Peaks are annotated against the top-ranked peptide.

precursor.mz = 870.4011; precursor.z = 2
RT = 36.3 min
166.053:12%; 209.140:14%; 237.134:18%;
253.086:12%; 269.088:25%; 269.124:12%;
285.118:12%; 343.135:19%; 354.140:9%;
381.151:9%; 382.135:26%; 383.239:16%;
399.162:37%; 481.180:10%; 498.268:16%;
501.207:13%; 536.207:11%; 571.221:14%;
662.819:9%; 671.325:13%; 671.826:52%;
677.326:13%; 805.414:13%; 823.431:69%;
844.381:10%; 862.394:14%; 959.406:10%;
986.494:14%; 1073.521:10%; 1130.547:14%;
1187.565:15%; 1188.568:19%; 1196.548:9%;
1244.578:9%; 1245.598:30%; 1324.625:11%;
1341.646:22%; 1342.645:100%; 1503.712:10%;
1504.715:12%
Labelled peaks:
mz,ion
209.140,int HV-CO
237.134,int HV
269.124,int NPG
285.118,b3
381.151,b4-H2O
382.135,b4-NH3
383.239,y3
399.162,b4
498.268,y4
536.207,b6-NH3
662.819,y13-NH3++
671.325,y13++
677.326,int PLDDHV
805.414,y7-H2O
823.431,y7
986.494,y8
1073.521,y9
1130.547,y10
1187.565,y11
1188.568,y11 isotope
1244.578,y12
1324.625,y13-NH3
1341.646,y13
Suggested sequence: (+42.01)-AGNNPGGGSYPLDDHVK
Chance of being right: 0.99
Mods: acetylation on the N-terminus
Chemical formula: C74H110N22O27
Precursor mass error: -2.0 ppm
Share of listed intensity explained: 53%
Bond coverage: 10 of 16
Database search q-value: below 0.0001
Protein: Transglutaminase-like domain-containing protein (SMACR_01332, A0A8S8ZR73)
Location: 2-18
Protein's organism: Sordaria macrospora

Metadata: The sample was obtained from Sordaria macrospora. Experimental condition: strain: R19027 (wild type); genotype: wild type; genome: PRJNA391581; material: mycelium; time: 7 days; medium: BMM liquid medium; method: trypsin digestion, pH 8. Digestion of the proteins employed trypsin.